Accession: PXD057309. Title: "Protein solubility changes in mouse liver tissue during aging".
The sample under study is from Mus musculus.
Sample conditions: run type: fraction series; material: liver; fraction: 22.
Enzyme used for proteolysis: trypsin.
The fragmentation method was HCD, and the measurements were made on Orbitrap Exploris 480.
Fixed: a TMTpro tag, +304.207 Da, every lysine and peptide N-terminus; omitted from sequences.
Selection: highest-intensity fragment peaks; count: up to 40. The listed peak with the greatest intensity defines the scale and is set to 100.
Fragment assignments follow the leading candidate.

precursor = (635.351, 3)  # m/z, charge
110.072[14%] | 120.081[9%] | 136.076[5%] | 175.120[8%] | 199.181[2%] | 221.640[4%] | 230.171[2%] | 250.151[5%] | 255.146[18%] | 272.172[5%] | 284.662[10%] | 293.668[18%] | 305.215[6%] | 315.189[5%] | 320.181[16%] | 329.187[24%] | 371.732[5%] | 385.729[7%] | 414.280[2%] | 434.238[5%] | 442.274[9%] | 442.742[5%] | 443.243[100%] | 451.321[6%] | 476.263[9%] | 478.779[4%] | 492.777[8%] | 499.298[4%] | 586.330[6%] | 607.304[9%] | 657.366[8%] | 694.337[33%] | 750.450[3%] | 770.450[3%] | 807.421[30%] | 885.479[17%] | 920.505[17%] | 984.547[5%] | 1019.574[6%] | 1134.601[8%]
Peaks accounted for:
* 175.120 = y1
* 272.172 = y2
* 476.263 = y4
* 607.304 = y5
* 694.337 = y6
* 807.421 = y7
* 920.505 = y8
* 1019.574 = y9
* 1134.601 = y10
* 442.274 = b1
* 221.640 = b1++
* 499.298 = b2
* 250.151 = b2++
* 586.330 = b3
* 293.668 = b3++
* 657.366 = b4
* 329.187 = b4++
* 770.450 = b5
* 385.729 = b5++
* 885.479 = b6
* 443.243 = b6++
* 984.547 = b7
* 492.777 = b7++
* 255.146 = y2-NH3
* 284.662 = b3-H2O++
* 320.181 = b4-H2O++
* 434.238 = b6-H2O++
* 414.280 = a1
* 110.072 = imm H
* 120.081 = imm F
* 305.215 = intact tag
First choice: HGSALDVLLSMGFPR, probability 99%
Modifications: only the fixed ones | Calculated mass: 1903.0310 Da | Share of listed intensity explained: 92% | Backbone bonds with an ion: 13 of 14 | Protein: Ubiquitin-associated and SH3 domain-containing protein B (Ubash3b, Q8BGG7) | Neutral mass: 1903.031 Da | Order not fixed by the main ion series: G12-F13